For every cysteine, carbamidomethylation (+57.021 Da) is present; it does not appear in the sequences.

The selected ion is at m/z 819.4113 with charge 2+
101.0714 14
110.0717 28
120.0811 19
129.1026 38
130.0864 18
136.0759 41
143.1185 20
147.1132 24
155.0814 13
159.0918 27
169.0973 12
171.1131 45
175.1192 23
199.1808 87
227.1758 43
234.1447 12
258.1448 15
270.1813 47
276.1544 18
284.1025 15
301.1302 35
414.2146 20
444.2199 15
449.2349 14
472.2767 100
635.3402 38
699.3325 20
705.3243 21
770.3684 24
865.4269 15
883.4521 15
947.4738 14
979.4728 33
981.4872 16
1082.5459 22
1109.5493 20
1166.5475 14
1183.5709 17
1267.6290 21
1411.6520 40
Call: ILGGNGFNTEYPVEK 0.99
Modified residues: none; Chemical formula: C74H112N18O24; Calculated monoisotopic mass: 1636.8097 Da; Cleavages seen: 8 of 14; Source protein: Medium-chain specific acyl-CoA dehydrogenase, mitochondrial (ACADM, P11310); Position in protein: 375-389; Organism: Homo sapiens; Order taken from the database: G3-N5, G6-F7, T9-E10, P12-V13
Peak assignments: {"y1 +K": 147.11, "y2 +E": 276.15, "y4 +PV": 472.28, "y5 +Y": 635.34, "y7 +TE": 865.43, "y8 +N": 979.47, "y10 +GF": 1183.57, "y13 +GGN": 1411.65, "b2 +IL": 227.18, "b11": 1166.55, "y1-H2O": 129.10, "y1-NH3": 130.09, "y2-H2O": 258.14, "a2": 199.18, "int LG-CO": 143.12, "int LG": 171.11, "immonium F": 120.08, "immonium Y": 136.08}

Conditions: The sample material stems from Homo sapiens. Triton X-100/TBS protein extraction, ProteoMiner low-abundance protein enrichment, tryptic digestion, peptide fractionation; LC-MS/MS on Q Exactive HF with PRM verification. Sample details: material: kidney tissue; method: LC-MS/MS, Q Exactive HF. Fragmented by HCD.